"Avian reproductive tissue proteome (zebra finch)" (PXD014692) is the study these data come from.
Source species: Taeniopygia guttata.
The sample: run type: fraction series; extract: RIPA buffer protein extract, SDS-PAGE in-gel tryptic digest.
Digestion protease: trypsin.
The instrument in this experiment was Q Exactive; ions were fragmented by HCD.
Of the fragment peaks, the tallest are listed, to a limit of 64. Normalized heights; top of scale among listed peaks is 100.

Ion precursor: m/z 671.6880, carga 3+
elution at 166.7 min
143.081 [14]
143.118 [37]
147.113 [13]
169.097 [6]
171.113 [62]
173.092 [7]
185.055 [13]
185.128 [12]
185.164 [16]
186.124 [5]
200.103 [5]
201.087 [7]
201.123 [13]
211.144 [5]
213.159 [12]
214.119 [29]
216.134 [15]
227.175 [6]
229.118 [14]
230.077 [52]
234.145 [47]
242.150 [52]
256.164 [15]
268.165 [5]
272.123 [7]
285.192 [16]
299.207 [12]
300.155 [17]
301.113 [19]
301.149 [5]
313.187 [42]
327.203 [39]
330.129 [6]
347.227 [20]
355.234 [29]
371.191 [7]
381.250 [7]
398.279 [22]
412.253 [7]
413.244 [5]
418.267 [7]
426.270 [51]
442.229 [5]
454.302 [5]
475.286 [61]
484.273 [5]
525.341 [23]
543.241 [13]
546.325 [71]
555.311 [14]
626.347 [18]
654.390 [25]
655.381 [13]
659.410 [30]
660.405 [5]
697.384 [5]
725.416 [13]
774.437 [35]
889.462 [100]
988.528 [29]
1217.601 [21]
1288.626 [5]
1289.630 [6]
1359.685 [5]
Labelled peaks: 147.113 is y1 +K, 234.145 is y2 +S, 347.227 is y3 +L, 418.267 is y4 +A, 475.286 is y5 +G, 546.325 is y6 +A, 659.410 is y7 +L, 774.437 is y8 +D, 889.462 is y9 +D, 988.528 is y10 +V, 1217.601 is y12 +N[+0.9840]N, 1288.626 is y13 +A, 1359.685 is y14 +A, 171.113 is b2 +VA, 242.150 is b3 +A, 313.187 is b4 +A, 426.270 is b5 +L, 525.341 is b6 +V, 654.390 is b7 +E, 725.416 is b8 +A, 216.134 is y2-H2O, 201.123 is y4-NH3++, 143.118 is a2, 285.192 is a4, 398.279 is a5, 143.081 is internal AA, 173.092 is internal EA-CO, 185.128 is internal AL, 185.164 is internal LV-CO, 186.124 is internal NV-CO, 200.103 is internal AGA, 201.087 is internal EA, 213.159 is internal LV, 214.119 is internal NV, 229.118 is internal VE, 230.077 is internal N[+0.9840]N, 256.164 is internal AAL, 272.123 is internal EAA, 300.155 is internal VEA, 301.113 is internal AN[+0.9840]N, 327.203 is internal AAAL, 330.129 is internal VDD, 355.234 is internal AALV, 371.191 is internal VEAA, 1289.630 is y13 iso1
Peptide matches:
1. VAAALVEAAN[+0.9840]NVDDLAGALSK (55%)
2. VAAALVEAANN[+0.9840]VDDLAGALSK (45%)
Too few site-determining ions to place the modification firmly.